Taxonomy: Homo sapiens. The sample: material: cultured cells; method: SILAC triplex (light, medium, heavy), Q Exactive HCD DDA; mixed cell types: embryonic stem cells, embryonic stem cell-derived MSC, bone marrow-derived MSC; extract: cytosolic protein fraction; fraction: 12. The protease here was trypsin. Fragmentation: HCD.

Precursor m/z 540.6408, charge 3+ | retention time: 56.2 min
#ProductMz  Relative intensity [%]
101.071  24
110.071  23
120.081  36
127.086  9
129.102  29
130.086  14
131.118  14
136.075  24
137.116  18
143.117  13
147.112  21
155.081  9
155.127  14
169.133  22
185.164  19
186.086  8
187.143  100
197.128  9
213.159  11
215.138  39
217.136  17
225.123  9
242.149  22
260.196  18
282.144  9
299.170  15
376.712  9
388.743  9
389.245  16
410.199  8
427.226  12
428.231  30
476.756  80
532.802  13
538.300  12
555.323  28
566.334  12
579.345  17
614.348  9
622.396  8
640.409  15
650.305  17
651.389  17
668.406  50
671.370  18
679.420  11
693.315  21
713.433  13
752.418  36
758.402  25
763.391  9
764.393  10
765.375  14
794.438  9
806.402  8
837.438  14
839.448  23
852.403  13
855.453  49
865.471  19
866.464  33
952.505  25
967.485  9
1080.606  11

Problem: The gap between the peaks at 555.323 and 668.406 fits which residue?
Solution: A gap of 113.083 fits leucine or isoleucine (L/I), residue mass 113.084.

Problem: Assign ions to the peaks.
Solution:
| m/z | ion |
|---|---|
| 101.07 | Q immonium |
| 129.10 | y(1)-H2O |
| 130.09 | y(1)-NH3 |
| 147.11 | y(1) |
| 260.20 | y(2) |
| 282.14 | int PPS |
| 299.17 | int QGI |
| 410.20 | int PSGPA |
| 427.23 | int LQQG |
| 428.23 | y(9)(2+) |
| 476.76 | y(10)(2+) |
| 538.30 | b(5)-NH3 |
| 555.32 | b(5) |
| 614.35 | y(6) |
| 640.41 | a(6) |
| 668.41 | b(6) |
| 671.37 | y(7) |
| 758.40 | y(8) |
| 837.44 | y(9)-H2O |
| 855.45 | y(9) |
| 952.51 | y(10) |

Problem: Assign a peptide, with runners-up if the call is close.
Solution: KLQQGIPPSGPAGELK - almost certain, 99%

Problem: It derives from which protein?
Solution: Nucleobindin-2 (NUCB2, P80303), residues 400 to 415.

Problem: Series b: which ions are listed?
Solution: b5 and b6.